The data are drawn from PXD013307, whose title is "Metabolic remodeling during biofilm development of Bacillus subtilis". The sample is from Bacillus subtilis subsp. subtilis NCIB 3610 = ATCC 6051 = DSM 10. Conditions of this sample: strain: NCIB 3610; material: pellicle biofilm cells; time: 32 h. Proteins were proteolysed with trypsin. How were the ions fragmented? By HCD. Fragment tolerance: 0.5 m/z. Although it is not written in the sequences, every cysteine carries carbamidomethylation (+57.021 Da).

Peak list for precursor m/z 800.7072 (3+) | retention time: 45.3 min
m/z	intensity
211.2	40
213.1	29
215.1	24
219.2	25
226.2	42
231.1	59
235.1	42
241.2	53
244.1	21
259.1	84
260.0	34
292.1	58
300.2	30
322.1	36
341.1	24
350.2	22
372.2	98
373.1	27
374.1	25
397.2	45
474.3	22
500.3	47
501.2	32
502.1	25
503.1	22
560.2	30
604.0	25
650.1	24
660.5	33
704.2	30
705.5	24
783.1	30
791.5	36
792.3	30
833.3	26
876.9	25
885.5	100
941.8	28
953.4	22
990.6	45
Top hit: EEYPLWYVDNEEEGFKPQK - high
Modified residues: none
Theoretical neutral mass: 2399.0958 Da
Error: +1.7 ppm
Backbone bonds with an ion: 6 of 18
Neutral mass: 2399.100 Da
Fragment annotation: 231.1 = a(2) | 259.1 = b(2) | 372.2 = y(3) | 373.1 = y(3) M+1 | 500.3 = y(4) | 660.5 = y(16)(3+) or y(11)(2+) | 704.2 = y(6) | 792.3 = y(13)(2+) | 833.3 = y(7) | 941.8 = y(15)(2+) or b(15)-H2O(2+) | 953.4 = a(7)